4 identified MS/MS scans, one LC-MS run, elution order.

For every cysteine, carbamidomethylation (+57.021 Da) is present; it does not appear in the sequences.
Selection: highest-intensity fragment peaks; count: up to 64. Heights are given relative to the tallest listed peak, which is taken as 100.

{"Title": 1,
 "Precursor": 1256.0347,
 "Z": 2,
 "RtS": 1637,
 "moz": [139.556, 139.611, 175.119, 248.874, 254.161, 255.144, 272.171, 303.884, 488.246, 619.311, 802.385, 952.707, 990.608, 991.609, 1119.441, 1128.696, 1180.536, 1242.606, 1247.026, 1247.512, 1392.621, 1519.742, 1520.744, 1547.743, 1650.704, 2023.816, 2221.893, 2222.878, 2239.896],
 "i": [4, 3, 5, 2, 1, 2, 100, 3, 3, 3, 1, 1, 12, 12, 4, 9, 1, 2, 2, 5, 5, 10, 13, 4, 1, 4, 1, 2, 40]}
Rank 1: RVSVCAETYNPDEEEEDTDPR
Reliability: 0.90
Alternatives: none
Modifications: only the fixed ones; Calculated monoisotopic mass: 2510.0503 Da; From protein: cAMP-dependent protein kinase type II-alpha regulatory subunit (PRKAR2A, P13861); Protein positions: 97-117; Taxon: Homo sapiens; Measured neutral mass: 2510.055 Da; Order not shown by the fragments: R1-E7, T8-N10, P11-D12, E15-D17, T18-D19
Peak identities: 175.119 = y1, 254.161 = y2-H2O, 255.144 = y2-NH3, 272.171 = y2, 488.246 = y4, 802.385 = b7, 1119.441 = y9, 1180.536 = b10, 1247.026 = prec-H2O(2+), 1247.512 = prec-NH3(2+), 1392.621 = b12, 1650.704 = b14, 2023.816 = b17, 2221.893 = b19-H2O, 2222.878 = b19-NH3, 2239.896 = b19

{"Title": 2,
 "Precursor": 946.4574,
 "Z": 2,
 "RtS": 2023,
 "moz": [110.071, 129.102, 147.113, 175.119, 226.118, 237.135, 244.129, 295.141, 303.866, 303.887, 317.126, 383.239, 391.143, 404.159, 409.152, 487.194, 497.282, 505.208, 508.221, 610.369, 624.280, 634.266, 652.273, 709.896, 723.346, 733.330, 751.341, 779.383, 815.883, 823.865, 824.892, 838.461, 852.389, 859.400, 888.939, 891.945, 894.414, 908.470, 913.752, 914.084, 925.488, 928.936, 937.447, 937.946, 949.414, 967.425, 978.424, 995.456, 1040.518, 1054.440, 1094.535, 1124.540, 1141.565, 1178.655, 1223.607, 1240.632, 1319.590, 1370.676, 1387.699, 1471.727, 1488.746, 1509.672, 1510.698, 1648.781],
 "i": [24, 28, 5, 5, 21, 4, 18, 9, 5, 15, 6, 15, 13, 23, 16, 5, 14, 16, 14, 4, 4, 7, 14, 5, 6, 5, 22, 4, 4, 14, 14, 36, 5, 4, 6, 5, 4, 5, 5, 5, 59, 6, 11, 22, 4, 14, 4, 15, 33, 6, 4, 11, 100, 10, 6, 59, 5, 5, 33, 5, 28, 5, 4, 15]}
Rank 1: DKCTFVTDSPMLNHVK
Reliability: 0.99
Alternatives: none
Modifications: only the fixed ones; Calculated monoisotopic mass: 1890.8968 Da; From protein: Nebulette (NEBL, O76041); Protein positions: 63-78; Taxon: Homo sapiens; Measured neutral mass: 1890.900 Da; Order not shown by the fragments: P10-M11
Peak identities: 110.071 = immonium H, 129.102 = y1-H2O, 147.113 = y1, 226.118 = b2-H2O, 237.135 = internal-HV, 244.129 = b2, 383.239 = y3, 391.143 = internal-CTF-H2O, 404.159 = b3, 409.152 = internal-CTF, 487.194 = b4-H2O, 497.282 = y4, 505.208 = b4, 508.221 = internal-CTFV, 610.369 = y5, 624.280 = a5, 634.266 = b5-H2O, 652.273 = b5, 723.346 = a6, 733.330 = b6-H2O, 751.341 = b6, 815.883 = y14-H2O(2+), 823.865 = b14(2+), 824.892 = y14(2+), 838.461 = y7, 852.389 = b7, 888.939 = y15(2+), 908.470 = y8-NH3, 925.488 = y8, 937.447 = prec-H2O(2+), 937.946 = prec-NH3(2+), 949.414 = b8-H2O, 967.425 = b8, 1040.518 = y9, 1054.440 = b9, 1124.540 = y10-NH3, 1141.565 = y10, 1223.607 = y11-NH3, 1240.632 = y11, 1370.676 = y12-NH3, 1387.699 = y12, 1471.727 = y13-NH3, 1488.746 = y13, 1509.672 = b13, 1648.781 = y14

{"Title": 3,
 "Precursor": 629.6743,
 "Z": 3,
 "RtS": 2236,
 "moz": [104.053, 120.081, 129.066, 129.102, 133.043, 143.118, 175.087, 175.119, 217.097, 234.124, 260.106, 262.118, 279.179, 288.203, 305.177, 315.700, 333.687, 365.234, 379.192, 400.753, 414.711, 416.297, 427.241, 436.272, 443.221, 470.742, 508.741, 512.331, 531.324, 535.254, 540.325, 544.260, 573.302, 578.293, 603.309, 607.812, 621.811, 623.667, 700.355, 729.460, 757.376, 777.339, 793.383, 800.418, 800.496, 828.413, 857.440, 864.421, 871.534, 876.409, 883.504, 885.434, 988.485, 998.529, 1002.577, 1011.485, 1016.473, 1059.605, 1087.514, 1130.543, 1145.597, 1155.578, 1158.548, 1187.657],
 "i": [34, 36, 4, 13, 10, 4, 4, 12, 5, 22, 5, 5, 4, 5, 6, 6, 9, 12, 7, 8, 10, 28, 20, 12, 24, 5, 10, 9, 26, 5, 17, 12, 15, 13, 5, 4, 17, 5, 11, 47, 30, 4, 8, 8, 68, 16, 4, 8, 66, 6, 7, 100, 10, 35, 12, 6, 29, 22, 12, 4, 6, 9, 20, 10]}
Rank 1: RAAQLCGAGMAAVVDKIR
Reliability: 0.99
Alternatives: none
Modifications: only the fixed ones; Calculated monoisotopic mass: 1885.9979 Da; From protein: Hexokinase-1 (HK1, P19367); Protein positions: 829-846; Taxon: Homo sapiens; Measured neutral mass: 1886.001 Da; Order not shown by the fragments: R1-Q4
Peak identities: 104.053 = immonium M, 129.066 = internal-GA, 133.043 = immonium C(cam), 175.119 = y1, 260.106 = internal-AGM, 288.203 = y2, 315.700 = y5(2+), 365.234 = y6(2+), 379.192 = b7(2+), 400.753 = y7(2+), 414.711 = b8(2+), 416.297 = y3, 427.241 = b4, 436.272 = y8(2+), 443.221 = b9(2+), 508.741 = b10(2+), 512.331 = a5, 531.324 = y4, 535.254 = b11-H2O(2+), 540.325 = b5, 544.260 = b11(2+), 623.667 = prec-H2O(3+), 700.355 = b6, 729.460 = y6, 757.376 = b7, 800.418 = a8, 800.496 = y7, 828.413 = b8, 857.440 = y17-NH3(2+), 871.534 = y8, 885.434 = b9, 988.485 = a10, 1002.577 = y9, 1016.473 = b10, 1059.605 = y10, 1087.514 = b11, 1158.548 = b12, 1187.657 = y12

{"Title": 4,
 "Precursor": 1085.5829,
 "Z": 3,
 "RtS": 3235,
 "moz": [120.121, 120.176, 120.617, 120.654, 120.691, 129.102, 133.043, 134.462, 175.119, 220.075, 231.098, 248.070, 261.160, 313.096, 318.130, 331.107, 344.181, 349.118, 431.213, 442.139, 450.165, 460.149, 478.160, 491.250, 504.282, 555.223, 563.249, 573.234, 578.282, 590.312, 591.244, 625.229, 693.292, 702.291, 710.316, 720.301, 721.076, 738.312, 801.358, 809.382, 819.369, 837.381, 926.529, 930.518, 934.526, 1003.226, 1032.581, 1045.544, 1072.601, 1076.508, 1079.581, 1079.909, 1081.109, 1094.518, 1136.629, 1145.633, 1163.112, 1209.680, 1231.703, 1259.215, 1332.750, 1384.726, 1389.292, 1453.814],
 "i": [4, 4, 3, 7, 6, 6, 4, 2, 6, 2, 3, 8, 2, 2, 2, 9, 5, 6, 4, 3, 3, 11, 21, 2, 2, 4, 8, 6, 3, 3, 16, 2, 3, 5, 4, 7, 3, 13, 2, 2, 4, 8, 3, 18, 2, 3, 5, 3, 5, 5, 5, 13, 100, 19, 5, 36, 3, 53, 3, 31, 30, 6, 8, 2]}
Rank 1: CSTELFVKEPPVLITRPLEDQLVMVGQR
Reliability: 0.99
Alternatives: none
Modifications: only the fixed ones; Calculated monoisotopic mass: 3253.7203 Da; From protein: Myosin-binding protein C, cardiac-type (MYBPC3, Q14896); Protein positions: 443-470; Taxon: Homo sapiens; Measured neutral mass: 3253.727 Da; Order not shown by the fragments: C1-S2, P11-V12, L13-R16, P17-E19, Q21-V23, M24-Q27
Peak identities: 133.043 = a1, 175.119 = y1, 220.075 = a2, 231.098 = internal-TE, 248.070 = b2, 261.160 = internal-LF, 318.130 = internal-STE, 331.107 = b3-H2O, 344.181 = internal-TEL, 349.118 = b3, 431.213 = internal-STEL, 450.165 = a4, 460.149 = b4-H2O, 478.160 = b4, 491.250 = internal-TELF, 504.282 = internal-FVKE, 563.249 = a5, 573.234 = b5-H2O, 590.312 = y5, 591.244 = b5, 710.316 = a6, 720.301 = b6-H2O, 738.312 = b6, 809.382 = a7, 819.369 = b7-H2O, 837.381 = b7, 930.518 = y8, 934.526 = y16(2+), 1003.226 = y26(3+), 1032.581 = y18(2+), 1045.544 = y9, 1072.601 = y19-NH3(2+), 1076.508 = b9-H2O, 1079.581 = prec-H2O(3+), 1079.909 = prec-NH3(3+), 1081.109 = y19(2+), 1094.518 = b9, 1136.629 = y20-H2O(2+), 1145.633 = y20(2+), 1163.112 = b20(2+), 1209.680 = y21(2+), 1259.215 = y22(2+), 1332.750 = y23(2+), 1384.726 = y12, 1389.292 = y24(2+), 1453.814 = y25(2+)

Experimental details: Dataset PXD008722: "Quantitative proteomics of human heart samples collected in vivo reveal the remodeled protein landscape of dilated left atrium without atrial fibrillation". Derived from Homo sapiens. Deep label-free proteomics of cardiac biopsies taken during mitral valve surgery from patients with mitral valve regurgitation and dilated left atrium but no atrial fibrillation, comparing right atrium, left atrium and left ventricle. These runs cover only right atrial biopsies from three individuals, each pre-fractionated into 12 high-pH fractions. Sample conditions: material: right atrium biopsy; clinical group: mitral valve regurgitation; fraction: 5. Proteins were digested with trypsin. MS2 spectra: HCD, acquired on Q Exactive.